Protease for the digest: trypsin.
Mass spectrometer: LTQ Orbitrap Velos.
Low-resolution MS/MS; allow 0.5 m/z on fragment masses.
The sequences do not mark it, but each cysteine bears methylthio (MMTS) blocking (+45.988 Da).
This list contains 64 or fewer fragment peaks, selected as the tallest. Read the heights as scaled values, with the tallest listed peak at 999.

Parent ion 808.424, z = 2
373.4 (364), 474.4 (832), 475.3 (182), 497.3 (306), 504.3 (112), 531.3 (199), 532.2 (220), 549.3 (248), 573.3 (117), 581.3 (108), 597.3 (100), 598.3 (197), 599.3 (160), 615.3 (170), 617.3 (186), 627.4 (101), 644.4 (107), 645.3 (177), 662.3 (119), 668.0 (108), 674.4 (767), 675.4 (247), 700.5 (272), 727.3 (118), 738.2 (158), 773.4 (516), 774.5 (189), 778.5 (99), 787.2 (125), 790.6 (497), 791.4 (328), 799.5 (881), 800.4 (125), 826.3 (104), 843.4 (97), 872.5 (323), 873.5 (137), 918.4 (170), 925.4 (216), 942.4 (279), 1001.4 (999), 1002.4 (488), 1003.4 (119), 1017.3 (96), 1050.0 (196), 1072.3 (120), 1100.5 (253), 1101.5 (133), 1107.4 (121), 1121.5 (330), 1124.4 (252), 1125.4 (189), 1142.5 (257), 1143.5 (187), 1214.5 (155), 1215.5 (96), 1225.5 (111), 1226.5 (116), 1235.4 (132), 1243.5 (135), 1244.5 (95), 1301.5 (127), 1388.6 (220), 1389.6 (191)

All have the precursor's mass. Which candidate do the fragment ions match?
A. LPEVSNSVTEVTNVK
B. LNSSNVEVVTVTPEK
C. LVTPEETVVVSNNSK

B, namely LNSSNVEVVTVTPEK.

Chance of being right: 0.90
Peak assignments:
  1001.4 y9
  799.5 precursor-H2O^2+
  474.4 y4
  674.4 y6
  773.4 y7
  1002.4 y9 iso1
  373.4 y3
  872.5 y8
  942.4 b9
  1142.5 b11
  1100.5 y10
  1124.4 b11-H2O
  675.4 y6 iso1
  1388.6 y13
  925.4 b9-NH3
  598.3 b6-NH3
  1389.6 y13 iso1
  1125.4 b11-H2O iso1
  774.5 y7 iso1
  1143.5 b11 iso1
  475.3 y4 iso1
  615.3 b6
  1214.5 y11
  873.5 y8 iso1
  1243.5 b12
  1101.5 y10 iso1
  1301.5 y12
  727.3 b7-NH3
  573.3 y5
  1225.5 b12-H2O
  826.3 b8-NH3
  597.3 b6-H2O
  843.4 b8
  1215.5 y11 iso1
  1244.5 b12 iso1